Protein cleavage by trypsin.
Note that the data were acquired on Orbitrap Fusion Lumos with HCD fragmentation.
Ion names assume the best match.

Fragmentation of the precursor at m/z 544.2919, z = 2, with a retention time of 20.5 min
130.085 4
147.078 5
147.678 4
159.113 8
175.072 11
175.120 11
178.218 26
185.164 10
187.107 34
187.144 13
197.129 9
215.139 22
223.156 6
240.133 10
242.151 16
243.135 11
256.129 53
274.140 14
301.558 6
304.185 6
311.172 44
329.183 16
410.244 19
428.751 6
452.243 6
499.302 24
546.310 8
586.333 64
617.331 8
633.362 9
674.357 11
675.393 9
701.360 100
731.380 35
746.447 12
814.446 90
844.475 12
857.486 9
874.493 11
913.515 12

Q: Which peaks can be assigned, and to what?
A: a2 147.078; internal-SV-CO 159.113; b2 175.072; y1 175.120; internal-SV 187.107; internal-PV 197.129; b3-H2O 256.129; b3 274.140; y5 499.302; y6 586.333; y7 701.360; y8 814.446; y9 913.515

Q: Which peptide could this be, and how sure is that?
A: SSVLDSPVGAR
Certainty: almost certain, 99%
Alternatives: none

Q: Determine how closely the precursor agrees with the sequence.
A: Calc. m/z 544.2907, error +2.1 ppm.

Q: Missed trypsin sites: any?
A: Missed cleavages: none.